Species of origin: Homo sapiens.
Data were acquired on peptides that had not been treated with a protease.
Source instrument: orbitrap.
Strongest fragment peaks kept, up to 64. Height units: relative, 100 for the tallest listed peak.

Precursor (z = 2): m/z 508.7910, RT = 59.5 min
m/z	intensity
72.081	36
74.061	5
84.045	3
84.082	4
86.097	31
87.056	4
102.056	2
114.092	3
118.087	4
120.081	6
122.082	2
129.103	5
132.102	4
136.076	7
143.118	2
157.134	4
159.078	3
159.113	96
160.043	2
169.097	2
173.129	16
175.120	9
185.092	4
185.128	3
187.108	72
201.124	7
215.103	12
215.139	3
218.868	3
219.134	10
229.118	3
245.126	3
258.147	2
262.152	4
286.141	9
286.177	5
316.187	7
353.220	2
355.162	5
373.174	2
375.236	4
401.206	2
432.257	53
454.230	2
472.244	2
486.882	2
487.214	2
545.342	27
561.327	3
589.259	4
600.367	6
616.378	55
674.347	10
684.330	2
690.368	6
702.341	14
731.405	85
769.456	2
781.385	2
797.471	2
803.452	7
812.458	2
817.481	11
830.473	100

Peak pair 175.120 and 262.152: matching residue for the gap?
The gap amounts to 87.032; the matching residue is serine (S) at residue mass 87.032.

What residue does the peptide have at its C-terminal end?
Arginine, i.e. R.

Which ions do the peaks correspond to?
| m/z | ion |
|---|---|
| 175.120 | y1+ +R |
| 262.152 | y2+ +S |
| 375.236 | y3+ +I |
| 432.257 | y4+ +G |
| 545.342 | y5+ +I |
| 616.378 | y6+ +A |
| 731.405 | y7+ +D |
| 830.473 | y8+ +V |
| 187.108 | b2+ +SV |
| 286.177 | b3+ +V |
| 401.206 | b4+ +D |
| 472.244 | b5+ +A |
| 245.126 | y2-NH3+ |
| 812.458 | y8-H2O+ |
| 169.097 | b2-H2O+ |
| 454.230 | b5-H2O+ |
| 159.113 | a2+ |
| 157.134 | internal AI-CO |
| 173.129 | internal IS-CO |
| 185.128 | internal AI |
| 201.124 | internal IS |
| 215.103 | internal VD |
| 258.147 | internal GIS |
| 286.141 | internal VDA |
| 72.081 | imm(V) |
| 86.097 | imm(L/I) |

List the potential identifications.
SVVDAIGISR
ID confidence: confident
Runners-up: n/a

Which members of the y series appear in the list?
y1, y2, y3, y4, y5, y6, y7 and y8.

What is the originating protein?
LON peptidase N-terminal domain and RING finger protein 2 (LONRF2, Q1L5Z9), residues 607 to 616.